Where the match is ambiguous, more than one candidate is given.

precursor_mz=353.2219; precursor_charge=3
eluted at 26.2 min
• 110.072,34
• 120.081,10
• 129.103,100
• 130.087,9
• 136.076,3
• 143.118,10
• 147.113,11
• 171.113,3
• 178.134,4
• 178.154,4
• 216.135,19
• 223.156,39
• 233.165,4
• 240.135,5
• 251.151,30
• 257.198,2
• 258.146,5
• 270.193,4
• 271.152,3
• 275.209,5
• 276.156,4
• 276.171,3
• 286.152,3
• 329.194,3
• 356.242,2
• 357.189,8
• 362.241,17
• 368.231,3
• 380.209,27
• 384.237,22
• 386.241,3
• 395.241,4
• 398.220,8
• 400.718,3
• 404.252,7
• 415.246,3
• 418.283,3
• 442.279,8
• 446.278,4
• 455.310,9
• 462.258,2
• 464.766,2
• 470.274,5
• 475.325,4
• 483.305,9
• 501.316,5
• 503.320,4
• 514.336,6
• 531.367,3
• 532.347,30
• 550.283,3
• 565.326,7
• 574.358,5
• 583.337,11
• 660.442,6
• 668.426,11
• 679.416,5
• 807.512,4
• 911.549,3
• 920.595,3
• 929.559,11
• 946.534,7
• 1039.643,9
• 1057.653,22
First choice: HIFKGLSKK
How sure: 99%
Not ruled out: nothing close
PTMs: none
Calculated monoisotopic mass: 1056.6444 Da
Precursor mass error: -0.5 ppm
Intensity explained: 71%
Neutral mass: 1056.644 Da
Order taken from the database: none
What each peak is: 110.07 H immonium, 120.08 F immonium, 129.10 y1-H2O, 130.09 y1-NH3, 143.12 internal-GL-CO, 147.11 y1, 171.11 internal-GL, 216.14 internal-SK, 223.16 a2, 240.14 internal-GLS-H2O, 251.15 b2, 257.20 y2-H2O, 258.15 internal-GLS, 275.21 y2, 276.17 internal-FK, 362.24 y3, 380.21 b3-H2O, 386.24 internal-KGLS, 398.22 b3, 446.28 internal-IFKG, 475.33 y4, 514.34 y5-H2O, 532.35 y5, 565.33 b5-H2O, 583.34 b5, 660.44 y6, 807.51 y7, 911.55 b8, 920.60 y8, 1057.65 p

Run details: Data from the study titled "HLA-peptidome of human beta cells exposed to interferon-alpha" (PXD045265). The sample was obtained from Homo sapiens. Conditions of this sample: strain: ECN90 beta-cell line; material: pancreatic beta cells; treatment: interferon-alpha; fraction: even HPLC fractions pool. The peptides were measured without protease digestion. Note that the instrument was Q Exactive HF.